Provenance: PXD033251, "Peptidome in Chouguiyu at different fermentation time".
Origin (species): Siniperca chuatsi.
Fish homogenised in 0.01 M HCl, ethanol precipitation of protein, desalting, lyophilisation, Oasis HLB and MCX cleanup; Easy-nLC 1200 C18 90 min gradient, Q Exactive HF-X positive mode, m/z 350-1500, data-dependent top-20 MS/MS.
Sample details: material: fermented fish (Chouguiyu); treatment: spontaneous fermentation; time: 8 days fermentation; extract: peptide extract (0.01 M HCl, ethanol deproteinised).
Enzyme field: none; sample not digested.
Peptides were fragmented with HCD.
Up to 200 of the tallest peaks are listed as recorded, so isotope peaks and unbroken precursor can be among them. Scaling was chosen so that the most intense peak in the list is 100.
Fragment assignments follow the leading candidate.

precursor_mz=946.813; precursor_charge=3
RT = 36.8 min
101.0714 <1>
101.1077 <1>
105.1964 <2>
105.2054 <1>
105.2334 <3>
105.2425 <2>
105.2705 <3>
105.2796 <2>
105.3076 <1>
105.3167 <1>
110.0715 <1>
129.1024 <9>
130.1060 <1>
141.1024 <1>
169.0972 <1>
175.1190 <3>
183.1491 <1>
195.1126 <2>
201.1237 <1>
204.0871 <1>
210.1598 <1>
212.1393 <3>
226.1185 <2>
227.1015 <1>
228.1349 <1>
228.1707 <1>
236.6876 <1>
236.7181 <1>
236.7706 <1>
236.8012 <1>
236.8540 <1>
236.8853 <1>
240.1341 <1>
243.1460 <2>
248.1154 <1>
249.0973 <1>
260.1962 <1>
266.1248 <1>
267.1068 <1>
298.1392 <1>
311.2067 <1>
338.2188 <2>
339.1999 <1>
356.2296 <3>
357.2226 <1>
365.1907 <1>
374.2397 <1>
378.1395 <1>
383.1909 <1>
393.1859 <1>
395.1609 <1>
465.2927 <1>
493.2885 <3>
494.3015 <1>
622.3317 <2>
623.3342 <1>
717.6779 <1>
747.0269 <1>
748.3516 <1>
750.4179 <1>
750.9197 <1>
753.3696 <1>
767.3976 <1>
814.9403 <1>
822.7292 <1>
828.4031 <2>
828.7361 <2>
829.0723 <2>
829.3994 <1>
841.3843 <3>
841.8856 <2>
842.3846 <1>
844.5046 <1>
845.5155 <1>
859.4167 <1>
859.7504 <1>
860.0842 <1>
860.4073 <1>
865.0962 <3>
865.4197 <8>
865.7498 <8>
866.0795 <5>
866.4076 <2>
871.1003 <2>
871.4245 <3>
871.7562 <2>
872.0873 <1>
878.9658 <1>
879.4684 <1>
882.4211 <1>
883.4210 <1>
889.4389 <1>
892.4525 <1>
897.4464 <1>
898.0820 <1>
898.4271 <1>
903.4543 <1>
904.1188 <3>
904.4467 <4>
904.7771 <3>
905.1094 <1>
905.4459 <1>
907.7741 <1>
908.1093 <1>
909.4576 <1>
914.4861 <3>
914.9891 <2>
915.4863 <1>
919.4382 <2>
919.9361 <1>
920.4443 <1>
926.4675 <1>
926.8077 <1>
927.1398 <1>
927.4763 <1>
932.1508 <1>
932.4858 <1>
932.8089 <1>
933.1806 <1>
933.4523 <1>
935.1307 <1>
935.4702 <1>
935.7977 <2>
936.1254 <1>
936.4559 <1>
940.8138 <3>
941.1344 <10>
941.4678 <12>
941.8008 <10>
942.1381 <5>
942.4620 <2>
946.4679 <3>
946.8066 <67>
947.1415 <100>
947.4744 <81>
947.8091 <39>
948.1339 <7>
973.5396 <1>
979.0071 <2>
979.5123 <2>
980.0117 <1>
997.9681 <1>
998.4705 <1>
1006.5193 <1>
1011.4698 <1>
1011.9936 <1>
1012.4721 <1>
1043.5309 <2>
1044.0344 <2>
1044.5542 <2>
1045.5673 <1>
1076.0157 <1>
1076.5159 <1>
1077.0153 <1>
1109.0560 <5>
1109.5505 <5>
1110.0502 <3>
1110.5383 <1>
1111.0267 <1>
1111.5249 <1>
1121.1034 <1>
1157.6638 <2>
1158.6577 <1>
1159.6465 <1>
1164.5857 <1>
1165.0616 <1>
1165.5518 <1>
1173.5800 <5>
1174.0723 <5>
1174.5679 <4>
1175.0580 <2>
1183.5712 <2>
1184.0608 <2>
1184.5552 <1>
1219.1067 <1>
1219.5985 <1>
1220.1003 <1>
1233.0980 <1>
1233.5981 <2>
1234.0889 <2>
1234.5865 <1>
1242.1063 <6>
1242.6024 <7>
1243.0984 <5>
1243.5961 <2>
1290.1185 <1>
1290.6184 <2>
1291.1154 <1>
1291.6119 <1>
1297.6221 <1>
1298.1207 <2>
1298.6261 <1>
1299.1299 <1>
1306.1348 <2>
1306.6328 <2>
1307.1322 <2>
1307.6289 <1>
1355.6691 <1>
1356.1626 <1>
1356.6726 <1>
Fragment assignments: [(101.0714, "immonium Q"), (101.1077, "a1"), (110.0715, "immonium H"), (175.1190, "y1"), (210.1598, "b2-H2O"), (228.1349, "internal VQ"), (228.1707, "b2"), (243.1460, "internal NK"), (249.0973, "internal HE-H2O"), (266.1248, "internal QH"), (267.1068, "internal HE"), (338.2188, "b3-H2O"), (339.1999, "b3-NH3"), (356.2296, "b3"), (365.1907, "internal VQH"), (465.2927, "a4"), (493.2885, "b4"), (622.3317, "b5"), (623.3342, "b5 M+1"), (748.3516, "b12^2"), (750.4179, "y13^2"), (750.9197, "y13^2 M+1"), (753.3696, "b6"), (814.9403, "y14^2"), (828.4031, "y21^3"), (828.7361, "y21^3 M+1"), (829.0723, "y21^3 M+2"), (829.3994, "y21^3 M+3"), (841.3843, "b14^2"), (841.8856, "b14^2 M+1"), (842.3846, "b14^2 M+2"), (844.5046, "y7"), (845.5155, "y7 M+1"), (878.9658, "y15^2"), (879.4684, "y15^2 M+1"), (882.4211, "b7"), (883.4210, "b7 M+1"), (904.1188, "y23^3"), (904.4467, "y23^3 M+1"), (904.7771, "y23^3 M+2"), (905.1094, "y23^3 M+3"), (914.4861, "y16^2"), (914.9891, "y16^2 M+1"), (915.4863, "y16^2 M+2"), (933.4523, "b16^2"), (940.8138, "precursor-H2O^3"), (941.1344, "precursor-NH3^3"), (941.4678, "precursor-NH3^3 M+1"), (941.8008, "precursor-NH3^3 M+2"), (942.1381, "precursor-NH3^3 M+3"), (946.8066, "precursor^3"), (947.1415, "precursor^3 M+1"), (947.4744, "precursor^3 M+2"), (947.8091, "precursor^3 M+3"), (973.5396, "y8"), (979.0071, "y17^2"), (979.5123, "y17^2 M+1"), (980.0117, "y17^2 M+2"), (997.9681, "b17^2"), (998.4705, "b17^2 M+1"), (1011.4698, "b8"), (1012.4721, "b8 M+1"), (1043.5309, "y18^2"), (1044.0344, "y18^2 M+1"), (1109.0560, "y19^2"), (1109.5505, "y19^2 M+1"), (1110.0502, "y19^2 M+2"), (1157.6638, "y10"), (1158.6577, "y10 M+1"), (1165.0616, "y20-NH3^2"), (1173.5800, "y20^2"), (1174.0723, "y20^2 M+1"), (1174.5679, "y20^2 M+2"), (1233.0980, "y21-H2O^2"), (1233.5981, "y21-H2O^2 M+1"), (1242.1063, "y21^2"), (1242.6024, "y21^2 M+1"), (1243.0984, "y21^2 M+2"), (1243.5961, "y21^2 M+3"), (1297.6221, "y22-NH3^2"), (1298.1207, "y22-NH3^2 M+1"), (1298.6261, "y22-NH3^2 M+2"), (1299.1299, "y22-NH3^2 M+3"), (1306.1348, "y22^2"), (1306.6328, "y22^2 M+1"), (1307.1322, "y22^2 M+2"), (1307.6289, "y22^2 M+3"), (1355.6691, "y23^2"), (1356.1626, "y23^2 M+1"), (1356.6726, "y23^2 M+2")]
Possible identities: {"KVQHEMEEAQERADIAESQVNKLR": "secure"}
Modified residues: none
Chemical formula: C117H196N38O42S
Calculated monoisotopic mass: 2837.4090 Da
Backbone bonds with an ion: 16 of 23
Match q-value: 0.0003
Order not shown by the fragments: A13-D14, I15-A16, S18-L23